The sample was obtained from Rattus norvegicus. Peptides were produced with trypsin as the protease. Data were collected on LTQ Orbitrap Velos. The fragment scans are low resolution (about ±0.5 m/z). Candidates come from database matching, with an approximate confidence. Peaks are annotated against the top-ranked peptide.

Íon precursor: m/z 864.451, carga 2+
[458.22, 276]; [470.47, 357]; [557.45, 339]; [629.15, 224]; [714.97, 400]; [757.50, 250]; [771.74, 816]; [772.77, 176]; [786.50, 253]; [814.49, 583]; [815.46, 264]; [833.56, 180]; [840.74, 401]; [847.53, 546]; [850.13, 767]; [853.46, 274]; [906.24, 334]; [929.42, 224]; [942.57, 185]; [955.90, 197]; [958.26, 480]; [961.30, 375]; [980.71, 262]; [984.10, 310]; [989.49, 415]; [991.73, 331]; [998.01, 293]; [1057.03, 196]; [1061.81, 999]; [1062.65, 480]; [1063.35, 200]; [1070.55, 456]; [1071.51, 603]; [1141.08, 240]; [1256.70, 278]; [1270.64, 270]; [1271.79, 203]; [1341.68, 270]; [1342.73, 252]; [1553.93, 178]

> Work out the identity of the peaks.
| m/z | ion |
|---|---|
| 458.22 | y4 |
| 557.45 | y5 |
| 757.50 | y7 |
| 814.49 | y8 |
| 942.57 | y9 |
| 1070.55 | y10 |
| 1256.70 | y12 |
| 629.15 | y12++ |
| 714.97 | y14++ |
| 771.74 | y15++ |
| 786.50 | b8 |
| 1270.64 | b13 |
| 1341.68 | b14 |
| 815.46 | y8 13C |
| 1271.79 | b13 13C |
| 1342.73 | b14 13C |

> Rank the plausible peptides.
SVLGDADQKGSLVAPDR (high, 99%)